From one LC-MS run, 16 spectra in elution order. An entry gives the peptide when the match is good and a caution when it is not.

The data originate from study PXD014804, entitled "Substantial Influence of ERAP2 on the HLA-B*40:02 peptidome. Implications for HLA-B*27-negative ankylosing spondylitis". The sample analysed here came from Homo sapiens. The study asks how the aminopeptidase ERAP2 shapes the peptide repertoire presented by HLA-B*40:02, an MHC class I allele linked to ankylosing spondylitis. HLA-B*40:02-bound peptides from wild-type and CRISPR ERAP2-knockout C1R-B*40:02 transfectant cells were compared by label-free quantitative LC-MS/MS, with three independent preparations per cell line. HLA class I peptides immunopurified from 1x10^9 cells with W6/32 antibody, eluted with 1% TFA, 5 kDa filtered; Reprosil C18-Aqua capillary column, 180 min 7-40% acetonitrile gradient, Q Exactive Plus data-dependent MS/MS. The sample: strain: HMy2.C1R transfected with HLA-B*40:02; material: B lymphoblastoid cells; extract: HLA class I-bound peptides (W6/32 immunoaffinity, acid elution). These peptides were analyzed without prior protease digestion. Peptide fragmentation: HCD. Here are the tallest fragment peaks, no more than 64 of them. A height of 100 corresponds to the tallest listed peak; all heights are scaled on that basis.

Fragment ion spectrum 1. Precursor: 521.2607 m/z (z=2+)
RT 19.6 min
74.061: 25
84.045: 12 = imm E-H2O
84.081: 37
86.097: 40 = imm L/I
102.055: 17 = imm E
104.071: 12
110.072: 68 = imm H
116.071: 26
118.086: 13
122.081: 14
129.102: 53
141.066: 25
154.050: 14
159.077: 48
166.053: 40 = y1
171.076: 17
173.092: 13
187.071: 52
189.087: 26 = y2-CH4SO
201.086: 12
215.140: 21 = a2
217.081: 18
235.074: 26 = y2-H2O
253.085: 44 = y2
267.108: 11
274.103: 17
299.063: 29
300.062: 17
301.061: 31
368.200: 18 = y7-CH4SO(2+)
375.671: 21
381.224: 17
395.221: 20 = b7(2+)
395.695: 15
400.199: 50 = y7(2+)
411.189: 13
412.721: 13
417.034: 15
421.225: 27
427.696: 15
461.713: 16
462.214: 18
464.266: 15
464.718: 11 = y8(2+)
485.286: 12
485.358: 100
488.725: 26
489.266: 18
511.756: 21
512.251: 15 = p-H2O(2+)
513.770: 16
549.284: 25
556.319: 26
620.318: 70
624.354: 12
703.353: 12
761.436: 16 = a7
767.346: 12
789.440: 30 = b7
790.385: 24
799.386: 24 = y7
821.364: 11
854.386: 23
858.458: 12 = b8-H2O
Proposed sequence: LEHRGPVSM[Oxidation]
Chance of being right: 99%
Alternative assignments: none
Precursor mass error: -0.4 ppm
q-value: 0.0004

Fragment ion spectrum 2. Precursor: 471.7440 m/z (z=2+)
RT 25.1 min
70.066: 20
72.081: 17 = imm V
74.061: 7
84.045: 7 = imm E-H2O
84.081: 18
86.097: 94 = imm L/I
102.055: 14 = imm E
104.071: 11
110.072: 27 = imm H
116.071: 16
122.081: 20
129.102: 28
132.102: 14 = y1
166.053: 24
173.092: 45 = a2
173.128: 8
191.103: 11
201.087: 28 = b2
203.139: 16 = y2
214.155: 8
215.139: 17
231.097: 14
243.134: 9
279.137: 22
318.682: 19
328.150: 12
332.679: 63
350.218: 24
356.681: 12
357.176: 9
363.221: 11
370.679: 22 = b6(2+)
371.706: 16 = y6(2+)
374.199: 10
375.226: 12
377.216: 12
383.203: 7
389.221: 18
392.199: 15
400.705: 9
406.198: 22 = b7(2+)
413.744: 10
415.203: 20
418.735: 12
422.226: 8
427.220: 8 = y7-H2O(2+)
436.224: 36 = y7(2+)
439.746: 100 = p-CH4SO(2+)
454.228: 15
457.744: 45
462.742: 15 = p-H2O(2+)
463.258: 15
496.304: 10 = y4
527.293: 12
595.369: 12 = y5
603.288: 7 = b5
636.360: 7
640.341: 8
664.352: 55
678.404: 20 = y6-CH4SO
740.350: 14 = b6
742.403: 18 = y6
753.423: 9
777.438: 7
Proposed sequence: AEM[Oxidation]VRHAL
Chance of being right: 99%
Alternative assignments: none
Precursor mass error: -1.9 ppm
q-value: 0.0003

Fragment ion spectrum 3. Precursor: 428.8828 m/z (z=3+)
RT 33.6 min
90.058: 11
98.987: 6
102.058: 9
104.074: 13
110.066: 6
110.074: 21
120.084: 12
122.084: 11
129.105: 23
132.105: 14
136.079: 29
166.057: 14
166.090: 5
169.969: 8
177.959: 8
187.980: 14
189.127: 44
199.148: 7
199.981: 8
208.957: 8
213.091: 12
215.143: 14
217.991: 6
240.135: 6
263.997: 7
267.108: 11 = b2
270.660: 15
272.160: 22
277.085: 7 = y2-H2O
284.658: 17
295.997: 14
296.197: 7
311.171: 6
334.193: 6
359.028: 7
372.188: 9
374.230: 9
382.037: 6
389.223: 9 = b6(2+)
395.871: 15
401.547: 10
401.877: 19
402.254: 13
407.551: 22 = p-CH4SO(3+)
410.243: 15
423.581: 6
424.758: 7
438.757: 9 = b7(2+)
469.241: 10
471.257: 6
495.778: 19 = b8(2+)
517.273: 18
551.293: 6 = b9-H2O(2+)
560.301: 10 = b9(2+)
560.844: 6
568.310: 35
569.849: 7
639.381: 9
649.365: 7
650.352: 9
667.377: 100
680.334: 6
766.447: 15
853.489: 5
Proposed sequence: HEILRQVNEM[Oxidation]
Chance of being right: 90%
Alternative assignments: none
Precursor mass error: -2.1 ppm
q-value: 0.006
Probably mixed in: KENPVVVA/2 at m/z 428.25, with b3 372.188, b4 469.241, b5 568.310, b6 667.377, b7 766.447

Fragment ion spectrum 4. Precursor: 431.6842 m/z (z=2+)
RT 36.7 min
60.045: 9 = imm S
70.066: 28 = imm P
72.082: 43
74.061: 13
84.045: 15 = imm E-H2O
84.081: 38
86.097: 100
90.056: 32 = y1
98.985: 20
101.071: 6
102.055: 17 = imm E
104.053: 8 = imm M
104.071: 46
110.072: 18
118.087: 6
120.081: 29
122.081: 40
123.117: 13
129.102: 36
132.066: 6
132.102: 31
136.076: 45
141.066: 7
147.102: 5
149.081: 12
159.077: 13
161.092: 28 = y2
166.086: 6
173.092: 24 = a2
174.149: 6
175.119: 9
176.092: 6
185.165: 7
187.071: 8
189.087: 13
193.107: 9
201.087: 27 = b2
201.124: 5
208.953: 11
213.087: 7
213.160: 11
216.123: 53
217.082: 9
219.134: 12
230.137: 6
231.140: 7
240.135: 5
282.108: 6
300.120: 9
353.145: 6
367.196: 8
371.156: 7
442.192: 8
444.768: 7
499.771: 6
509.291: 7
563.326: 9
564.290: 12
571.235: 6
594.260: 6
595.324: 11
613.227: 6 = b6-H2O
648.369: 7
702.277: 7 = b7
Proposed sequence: AEMPDSAAA
Chance of being right: 85%
Alternative assignments: none
Precursor mass error: +0.0 ppm
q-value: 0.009

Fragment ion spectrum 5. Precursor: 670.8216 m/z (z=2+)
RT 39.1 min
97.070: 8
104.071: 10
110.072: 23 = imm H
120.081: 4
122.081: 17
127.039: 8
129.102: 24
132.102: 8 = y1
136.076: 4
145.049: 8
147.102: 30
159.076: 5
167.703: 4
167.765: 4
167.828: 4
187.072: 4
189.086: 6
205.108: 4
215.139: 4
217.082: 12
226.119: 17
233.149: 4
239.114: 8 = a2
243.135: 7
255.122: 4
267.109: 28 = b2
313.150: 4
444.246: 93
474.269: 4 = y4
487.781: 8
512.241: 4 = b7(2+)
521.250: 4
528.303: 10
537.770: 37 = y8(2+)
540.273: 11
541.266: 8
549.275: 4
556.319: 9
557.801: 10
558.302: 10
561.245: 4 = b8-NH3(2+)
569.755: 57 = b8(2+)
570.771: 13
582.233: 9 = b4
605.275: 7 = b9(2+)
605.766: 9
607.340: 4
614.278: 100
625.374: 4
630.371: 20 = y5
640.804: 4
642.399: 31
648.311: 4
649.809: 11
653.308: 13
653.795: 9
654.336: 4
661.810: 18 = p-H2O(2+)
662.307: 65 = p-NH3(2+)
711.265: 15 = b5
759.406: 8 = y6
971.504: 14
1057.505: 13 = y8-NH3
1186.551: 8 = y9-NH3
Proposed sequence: HEWEERRDAL
Chance of being right: 99%
Alternative assignments: none
Precursor mass error: +1.3 ppm
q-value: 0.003

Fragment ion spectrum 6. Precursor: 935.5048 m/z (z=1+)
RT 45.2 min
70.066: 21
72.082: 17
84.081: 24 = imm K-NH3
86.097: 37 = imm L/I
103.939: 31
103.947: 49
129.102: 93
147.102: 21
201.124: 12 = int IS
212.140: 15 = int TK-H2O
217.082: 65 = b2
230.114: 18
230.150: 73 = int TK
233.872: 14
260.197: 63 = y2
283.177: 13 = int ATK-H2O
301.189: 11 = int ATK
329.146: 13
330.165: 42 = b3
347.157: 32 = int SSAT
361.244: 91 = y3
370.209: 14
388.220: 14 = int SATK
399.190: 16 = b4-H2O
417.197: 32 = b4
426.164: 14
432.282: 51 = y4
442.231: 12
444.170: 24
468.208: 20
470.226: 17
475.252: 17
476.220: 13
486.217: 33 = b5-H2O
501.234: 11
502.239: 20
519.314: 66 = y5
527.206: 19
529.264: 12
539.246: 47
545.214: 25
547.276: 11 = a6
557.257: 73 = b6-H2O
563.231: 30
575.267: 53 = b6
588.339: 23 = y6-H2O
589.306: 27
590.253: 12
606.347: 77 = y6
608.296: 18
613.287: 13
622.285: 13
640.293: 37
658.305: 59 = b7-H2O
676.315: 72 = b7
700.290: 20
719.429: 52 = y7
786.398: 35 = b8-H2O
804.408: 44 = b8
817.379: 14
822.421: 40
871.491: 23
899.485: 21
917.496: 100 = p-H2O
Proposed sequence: SEISSATKL
Chance of being right: 99%
Alternative assignments: none
Precursor mass error: +0.4 ppm
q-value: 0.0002

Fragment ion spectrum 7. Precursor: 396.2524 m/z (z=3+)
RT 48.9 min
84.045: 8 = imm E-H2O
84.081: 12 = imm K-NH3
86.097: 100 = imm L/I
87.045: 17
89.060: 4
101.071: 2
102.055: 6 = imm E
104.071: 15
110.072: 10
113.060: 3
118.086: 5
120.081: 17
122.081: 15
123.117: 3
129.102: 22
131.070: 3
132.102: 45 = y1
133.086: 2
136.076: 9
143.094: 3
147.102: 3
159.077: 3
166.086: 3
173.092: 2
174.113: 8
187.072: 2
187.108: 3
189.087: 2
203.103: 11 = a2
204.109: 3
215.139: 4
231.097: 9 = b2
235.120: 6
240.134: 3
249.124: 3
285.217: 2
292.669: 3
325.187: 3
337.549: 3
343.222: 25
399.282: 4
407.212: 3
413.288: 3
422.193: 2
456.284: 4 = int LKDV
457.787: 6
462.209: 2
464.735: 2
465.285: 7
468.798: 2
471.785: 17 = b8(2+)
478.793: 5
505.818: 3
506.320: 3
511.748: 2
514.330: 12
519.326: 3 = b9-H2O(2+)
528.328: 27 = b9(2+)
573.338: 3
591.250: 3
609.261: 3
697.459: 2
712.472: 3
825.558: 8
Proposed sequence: TEKKLKDVLL
Chance of being right: 90%
Alternative assignments: none
Precursor mass error: +1.8 ppm
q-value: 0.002

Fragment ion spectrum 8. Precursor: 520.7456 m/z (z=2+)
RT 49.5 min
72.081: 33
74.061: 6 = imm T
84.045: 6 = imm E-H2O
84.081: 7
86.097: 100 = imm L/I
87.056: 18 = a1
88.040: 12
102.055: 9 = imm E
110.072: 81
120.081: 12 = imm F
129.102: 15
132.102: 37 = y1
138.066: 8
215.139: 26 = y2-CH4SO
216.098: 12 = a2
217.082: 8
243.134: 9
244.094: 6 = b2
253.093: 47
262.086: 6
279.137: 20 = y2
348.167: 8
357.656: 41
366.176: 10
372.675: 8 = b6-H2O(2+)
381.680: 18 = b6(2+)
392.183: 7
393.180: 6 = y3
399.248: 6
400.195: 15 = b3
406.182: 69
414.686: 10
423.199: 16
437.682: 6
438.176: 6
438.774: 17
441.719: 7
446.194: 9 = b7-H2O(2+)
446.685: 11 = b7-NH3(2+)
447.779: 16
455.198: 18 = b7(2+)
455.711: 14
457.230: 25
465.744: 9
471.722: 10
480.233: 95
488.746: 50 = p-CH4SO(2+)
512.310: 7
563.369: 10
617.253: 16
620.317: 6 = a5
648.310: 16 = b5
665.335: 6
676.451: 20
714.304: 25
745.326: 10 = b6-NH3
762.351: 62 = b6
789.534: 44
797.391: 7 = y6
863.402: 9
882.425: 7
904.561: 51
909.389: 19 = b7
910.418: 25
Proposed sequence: NERFTNM[Oxidation]L
Chance of being right: 99%
Alternative assignments: none
Precursor mass error: +0.9 ppm
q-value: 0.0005
Probably mixed in: HDILIRKF/2 at m/z 521.31, with b2 253.093, b3 366.176, y4 563.369, y5 676.451, y6 789.534, y7 904.561

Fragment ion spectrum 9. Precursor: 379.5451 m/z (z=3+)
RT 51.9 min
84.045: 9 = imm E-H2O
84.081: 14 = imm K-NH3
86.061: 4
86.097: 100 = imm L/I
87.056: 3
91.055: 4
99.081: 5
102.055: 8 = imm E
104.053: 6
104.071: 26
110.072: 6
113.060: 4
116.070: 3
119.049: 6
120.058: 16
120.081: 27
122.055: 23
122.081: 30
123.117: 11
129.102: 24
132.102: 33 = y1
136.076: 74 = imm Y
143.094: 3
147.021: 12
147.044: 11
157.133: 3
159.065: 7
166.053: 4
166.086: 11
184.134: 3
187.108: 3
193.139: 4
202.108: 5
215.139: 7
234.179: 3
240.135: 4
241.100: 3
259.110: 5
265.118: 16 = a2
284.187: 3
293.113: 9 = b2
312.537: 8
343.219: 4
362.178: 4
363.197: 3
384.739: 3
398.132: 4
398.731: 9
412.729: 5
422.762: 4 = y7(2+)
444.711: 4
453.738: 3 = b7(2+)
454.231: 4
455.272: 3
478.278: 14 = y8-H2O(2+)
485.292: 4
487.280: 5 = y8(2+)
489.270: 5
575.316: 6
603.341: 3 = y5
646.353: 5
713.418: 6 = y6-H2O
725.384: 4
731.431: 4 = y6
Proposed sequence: YELKEKDVL
Chance of being right: 99%
Alternative assignments: none
Precursor mass error: +0.9 ppm
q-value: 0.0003

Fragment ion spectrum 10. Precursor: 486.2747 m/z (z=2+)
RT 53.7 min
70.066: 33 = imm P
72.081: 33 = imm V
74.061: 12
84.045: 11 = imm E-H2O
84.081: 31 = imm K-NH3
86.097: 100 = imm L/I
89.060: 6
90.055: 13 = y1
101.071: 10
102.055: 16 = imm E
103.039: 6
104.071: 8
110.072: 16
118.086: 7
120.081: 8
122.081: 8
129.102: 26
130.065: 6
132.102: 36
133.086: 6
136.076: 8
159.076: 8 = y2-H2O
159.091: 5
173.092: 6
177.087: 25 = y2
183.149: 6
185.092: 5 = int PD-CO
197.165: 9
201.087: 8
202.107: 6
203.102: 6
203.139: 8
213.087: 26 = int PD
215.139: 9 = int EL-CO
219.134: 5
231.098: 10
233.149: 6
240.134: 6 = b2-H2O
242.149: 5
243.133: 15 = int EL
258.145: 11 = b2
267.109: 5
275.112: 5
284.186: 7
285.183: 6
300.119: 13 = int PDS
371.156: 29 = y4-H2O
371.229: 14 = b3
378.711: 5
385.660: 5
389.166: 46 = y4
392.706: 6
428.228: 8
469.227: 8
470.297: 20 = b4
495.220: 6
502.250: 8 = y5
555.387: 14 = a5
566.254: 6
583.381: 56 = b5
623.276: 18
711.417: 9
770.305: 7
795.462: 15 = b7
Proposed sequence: KELVIPDSA
Chance of being right: 99%
Alternative assignments: none
Precursor mass error: +1.4 ppm
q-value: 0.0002

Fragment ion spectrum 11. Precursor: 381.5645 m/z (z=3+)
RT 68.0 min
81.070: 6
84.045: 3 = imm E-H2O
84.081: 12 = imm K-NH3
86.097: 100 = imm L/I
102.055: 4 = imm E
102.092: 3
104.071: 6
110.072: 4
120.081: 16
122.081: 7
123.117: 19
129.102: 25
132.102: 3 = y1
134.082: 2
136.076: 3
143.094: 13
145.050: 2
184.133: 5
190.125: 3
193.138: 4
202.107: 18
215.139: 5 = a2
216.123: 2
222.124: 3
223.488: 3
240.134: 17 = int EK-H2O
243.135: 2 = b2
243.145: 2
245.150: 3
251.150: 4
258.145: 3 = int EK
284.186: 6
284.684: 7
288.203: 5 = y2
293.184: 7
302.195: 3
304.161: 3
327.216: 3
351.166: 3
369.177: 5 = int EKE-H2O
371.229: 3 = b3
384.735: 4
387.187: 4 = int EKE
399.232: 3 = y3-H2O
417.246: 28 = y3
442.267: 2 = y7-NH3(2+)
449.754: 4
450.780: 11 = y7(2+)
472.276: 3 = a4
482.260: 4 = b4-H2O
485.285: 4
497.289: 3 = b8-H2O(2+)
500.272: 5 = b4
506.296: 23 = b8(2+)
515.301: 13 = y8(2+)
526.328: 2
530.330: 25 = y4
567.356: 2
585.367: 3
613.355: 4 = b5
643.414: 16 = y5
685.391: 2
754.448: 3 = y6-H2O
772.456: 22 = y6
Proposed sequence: IEKELLERL
Chance of being right: 98%
Alternative assignments: none
Precursor mass error: +0.9 ppm
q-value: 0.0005

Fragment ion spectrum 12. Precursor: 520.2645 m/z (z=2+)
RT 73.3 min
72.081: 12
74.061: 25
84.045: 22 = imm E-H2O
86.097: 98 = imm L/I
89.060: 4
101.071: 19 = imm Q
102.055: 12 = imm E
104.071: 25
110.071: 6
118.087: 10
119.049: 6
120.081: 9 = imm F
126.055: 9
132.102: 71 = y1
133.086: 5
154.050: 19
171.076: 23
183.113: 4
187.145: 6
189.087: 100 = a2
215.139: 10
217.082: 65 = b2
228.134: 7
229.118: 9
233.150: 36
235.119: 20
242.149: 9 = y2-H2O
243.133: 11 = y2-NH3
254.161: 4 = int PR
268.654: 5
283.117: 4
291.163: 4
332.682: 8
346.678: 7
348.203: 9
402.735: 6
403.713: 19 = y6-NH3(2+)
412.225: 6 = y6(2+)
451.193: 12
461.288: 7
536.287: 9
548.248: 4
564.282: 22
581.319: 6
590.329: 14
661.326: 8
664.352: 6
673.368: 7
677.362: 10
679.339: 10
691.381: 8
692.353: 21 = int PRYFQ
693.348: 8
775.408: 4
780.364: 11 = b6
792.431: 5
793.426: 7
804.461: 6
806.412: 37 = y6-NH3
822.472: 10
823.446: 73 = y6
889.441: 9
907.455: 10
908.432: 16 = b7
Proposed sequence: SEPRYFQL
Chance of being right: 65%
Alternative assignments: none
Probably mixed in: SEPHILETL/2 at m/z 519.78, with y2 233.150, b4 451.193, b6 677.362, y7 822.472, b8 907.455

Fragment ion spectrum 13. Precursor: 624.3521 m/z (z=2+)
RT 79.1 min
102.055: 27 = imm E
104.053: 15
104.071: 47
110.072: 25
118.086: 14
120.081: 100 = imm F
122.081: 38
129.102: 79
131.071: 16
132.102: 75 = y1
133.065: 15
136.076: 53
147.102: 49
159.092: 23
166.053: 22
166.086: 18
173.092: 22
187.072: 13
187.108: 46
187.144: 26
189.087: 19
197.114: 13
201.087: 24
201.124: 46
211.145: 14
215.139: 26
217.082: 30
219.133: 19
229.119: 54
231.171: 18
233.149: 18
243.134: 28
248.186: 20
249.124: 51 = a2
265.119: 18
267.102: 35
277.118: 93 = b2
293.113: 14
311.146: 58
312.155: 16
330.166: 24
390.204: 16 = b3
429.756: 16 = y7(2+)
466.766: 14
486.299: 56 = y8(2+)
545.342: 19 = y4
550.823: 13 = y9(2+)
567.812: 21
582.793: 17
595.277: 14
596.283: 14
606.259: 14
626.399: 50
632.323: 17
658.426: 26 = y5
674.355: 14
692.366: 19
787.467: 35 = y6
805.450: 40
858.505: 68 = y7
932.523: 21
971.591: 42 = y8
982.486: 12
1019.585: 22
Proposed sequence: FEIAELKERL
Chance of being right: 99%
Alternative assignments: none
Precursor mass error: -2.0 ppm
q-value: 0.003

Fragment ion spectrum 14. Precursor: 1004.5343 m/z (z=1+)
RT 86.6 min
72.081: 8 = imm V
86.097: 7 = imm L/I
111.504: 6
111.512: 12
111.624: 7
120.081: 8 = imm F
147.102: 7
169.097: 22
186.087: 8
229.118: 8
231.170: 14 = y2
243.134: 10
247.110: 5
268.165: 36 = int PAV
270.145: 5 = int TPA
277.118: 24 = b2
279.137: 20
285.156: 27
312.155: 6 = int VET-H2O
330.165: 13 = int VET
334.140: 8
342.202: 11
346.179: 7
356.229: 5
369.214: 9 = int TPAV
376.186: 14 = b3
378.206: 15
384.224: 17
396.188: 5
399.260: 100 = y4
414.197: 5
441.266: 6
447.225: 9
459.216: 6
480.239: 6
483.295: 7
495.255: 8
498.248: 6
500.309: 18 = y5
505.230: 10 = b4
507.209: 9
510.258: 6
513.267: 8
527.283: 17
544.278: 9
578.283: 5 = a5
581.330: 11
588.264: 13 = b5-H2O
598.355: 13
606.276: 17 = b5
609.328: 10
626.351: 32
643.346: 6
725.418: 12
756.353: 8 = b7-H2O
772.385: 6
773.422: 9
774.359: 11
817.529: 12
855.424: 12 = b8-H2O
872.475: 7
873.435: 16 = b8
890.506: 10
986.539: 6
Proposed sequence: FEVETPAVL
Chance of being right: 99%
Alternative assignments: none
Precursor mass error: +4.4 ppm
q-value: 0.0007
Probably mixed in: LEVGQVVM[Oxidation]L/1 at m/z 1003.55, with b2 243.134, y2 279.137, b3 342.202, y3 378.206, b5 527.283, b6 626.351, b7 725.418

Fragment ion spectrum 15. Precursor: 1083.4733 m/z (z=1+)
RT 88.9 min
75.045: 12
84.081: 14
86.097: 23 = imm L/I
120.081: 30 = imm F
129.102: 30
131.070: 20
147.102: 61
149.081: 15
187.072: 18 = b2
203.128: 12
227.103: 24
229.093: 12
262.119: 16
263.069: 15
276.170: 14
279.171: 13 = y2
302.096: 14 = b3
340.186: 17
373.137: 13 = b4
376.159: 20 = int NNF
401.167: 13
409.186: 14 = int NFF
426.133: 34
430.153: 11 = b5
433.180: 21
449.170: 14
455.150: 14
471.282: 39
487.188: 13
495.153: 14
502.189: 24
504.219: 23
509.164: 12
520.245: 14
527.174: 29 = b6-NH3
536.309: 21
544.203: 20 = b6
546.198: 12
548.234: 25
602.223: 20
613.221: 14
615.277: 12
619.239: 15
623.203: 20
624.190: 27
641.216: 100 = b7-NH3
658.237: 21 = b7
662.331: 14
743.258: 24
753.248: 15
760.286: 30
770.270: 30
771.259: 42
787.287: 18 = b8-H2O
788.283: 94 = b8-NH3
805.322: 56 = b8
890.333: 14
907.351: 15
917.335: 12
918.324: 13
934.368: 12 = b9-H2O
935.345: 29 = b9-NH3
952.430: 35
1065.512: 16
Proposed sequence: GEDAGNNFFL
Chance of being right: 99%
Alternative assignments: none
Precursor mass error: -0.8 ppm
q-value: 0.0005

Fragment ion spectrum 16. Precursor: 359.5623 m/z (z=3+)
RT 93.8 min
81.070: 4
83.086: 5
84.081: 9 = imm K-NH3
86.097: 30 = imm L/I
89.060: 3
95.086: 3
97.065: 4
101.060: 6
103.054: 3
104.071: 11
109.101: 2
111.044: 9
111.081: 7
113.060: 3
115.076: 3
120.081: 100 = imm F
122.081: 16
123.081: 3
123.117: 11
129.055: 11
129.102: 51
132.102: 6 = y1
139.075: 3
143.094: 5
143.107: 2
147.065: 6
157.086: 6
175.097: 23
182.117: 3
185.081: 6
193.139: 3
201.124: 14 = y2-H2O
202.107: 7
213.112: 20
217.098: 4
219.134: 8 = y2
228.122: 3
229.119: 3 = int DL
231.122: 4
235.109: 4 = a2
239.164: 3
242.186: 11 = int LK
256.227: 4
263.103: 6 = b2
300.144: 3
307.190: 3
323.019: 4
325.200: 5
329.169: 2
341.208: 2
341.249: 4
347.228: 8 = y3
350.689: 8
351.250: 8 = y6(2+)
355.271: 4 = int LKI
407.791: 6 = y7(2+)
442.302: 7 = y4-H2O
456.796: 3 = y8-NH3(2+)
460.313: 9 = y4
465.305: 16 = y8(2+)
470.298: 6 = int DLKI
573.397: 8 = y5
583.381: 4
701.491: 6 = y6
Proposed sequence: FDLKILKSL
Chance of being right: 99%
Alternative assignments: none
Precursor mass error: +0.9 ppm
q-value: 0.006